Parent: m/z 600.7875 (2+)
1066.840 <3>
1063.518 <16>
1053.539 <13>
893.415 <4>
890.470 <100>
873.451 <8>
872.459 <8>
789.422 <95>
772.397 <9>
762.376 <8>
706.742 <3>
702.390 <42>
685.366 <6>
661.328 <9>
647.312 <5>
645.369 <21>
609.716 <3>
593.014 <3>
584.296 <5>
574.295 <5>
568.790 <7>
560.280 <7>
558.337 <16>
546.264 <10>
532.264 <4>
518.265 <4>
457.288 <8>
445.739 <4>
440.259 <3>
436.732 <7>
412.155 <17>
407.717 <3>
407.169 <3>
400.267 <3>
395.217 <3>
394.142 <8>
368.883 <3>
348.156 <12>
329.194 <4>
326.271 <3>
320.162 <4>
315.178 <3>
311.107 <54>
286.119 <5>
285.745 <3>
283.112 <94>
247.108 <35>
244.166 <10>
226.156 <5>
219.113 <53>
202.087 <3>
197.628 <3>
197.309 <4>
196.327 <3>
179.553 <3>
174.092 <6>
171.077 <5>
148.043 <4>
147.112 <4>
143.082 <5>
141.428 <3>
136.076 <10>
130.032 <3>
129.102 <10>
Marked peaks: 147.112 y1, 244.166 y2, 400.267 y3, 457.288 y4, 558.337 y5, 645.369 y6, 702.390 y7, 789.422 y8, 395.217 y8++, 890.470 y9, 445.739 y9++, 1053.539 y10, 311.107 b2, 412.155 b3, 129.102 y1-H2O, 226.156 y2-H2O, 440.259 y4-NH3, 685.366 y7-NH3, 772.397 y8-NH3, 872.459 y9-H2O, 873.451 y9-NH3, 436.732 y9-H2O++, 518.265 y10-H2O++, 247.108 b2-CH4SO, 348.156 b3-CH4SO, 394.142 b3-H2O, 893.415 b9-CH4SO, 283.112 a2, 568.790 p-CH4SO++, 315.178 int. TGR, 136.076 imm Y
Candidate peptides: {"M[Oxidation]YTSGSTGRPK": "confident, 99%"}
Modifications: oxidation on M1; Formula: C49H81N15O18S; Precursor mass error: -0.0 ppm; Bonds covered: 10 of 10

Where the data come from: Species of origin: Homo sapiens. The sample: clinical group: histologically normal; time: fetal; material: liver; extract: basic reversed-phase peptide fractionation; method: basic reversed-phase fractionation, LTQ Orbitrap Elite; fraction: 07. Which fragmentation method? HCD.